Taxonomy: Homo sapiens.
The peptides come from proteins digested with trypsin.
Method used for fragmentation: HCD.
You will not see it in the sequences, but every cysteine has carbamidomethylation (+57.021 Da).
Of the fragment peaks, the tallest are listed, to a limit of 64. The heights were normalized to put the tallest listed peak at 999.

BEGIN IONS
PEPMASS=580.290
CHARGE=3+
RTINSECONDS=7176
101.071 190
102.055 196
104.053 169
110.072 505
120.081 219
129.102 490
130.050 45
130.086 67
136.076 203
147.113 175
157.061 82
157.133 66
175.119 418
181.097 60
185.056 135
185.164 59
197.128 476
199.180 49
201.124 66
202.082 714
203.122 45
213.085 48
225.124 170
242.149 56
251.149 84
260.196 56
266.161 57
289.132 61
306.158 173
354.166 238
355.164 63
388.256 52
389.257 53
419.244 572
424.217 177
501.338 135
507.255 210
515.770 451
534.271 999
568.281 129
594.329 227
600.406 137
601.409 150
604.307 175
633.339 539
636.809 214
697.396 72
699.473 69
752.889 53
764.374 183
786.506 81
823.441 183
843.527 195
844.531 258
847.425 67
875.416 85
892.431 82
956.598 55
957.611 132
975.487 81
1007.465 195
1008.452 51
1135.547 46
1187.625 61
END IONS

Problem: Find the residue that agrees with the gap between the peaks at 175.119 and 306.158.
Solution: For a gap of 131.039, the match is methionine (M), with residue mass 131.040.

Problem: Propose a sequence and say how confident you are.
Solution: (-17.03)-QLELHKDQMVDIMR
Reliability: 0.99

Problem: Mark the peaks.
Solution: 101.071 is imm. Q, 102.055 is imm. E, 104.053 is imm. M, 110.072 is imm. H, 175.119 is y1+, 197.128 is a2+, 225.124 is b2+, 251.149 is LH internal, 266.161 is HK internal, 289.132 is y2-NH3+, 306.158 is y2+, 354.166 is b3+, 419.244 is y3+, 424.217 is b7++, 534.271 is y4+, 568.281 is y9++, 604.307 is b5+, 633.339 is y5+, 636.809 is y10++, 764.374 is y6+, 847.425 is b7+, 875.416 is y7-NH3+, 892.431 is y7+, 975.487 is b8+, 1007.465 is y8+, 1135.547 is y9+

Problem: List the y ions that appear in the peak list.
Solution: y1, y2, y3, y4, y5, y6, y7, y8, y9 and y10.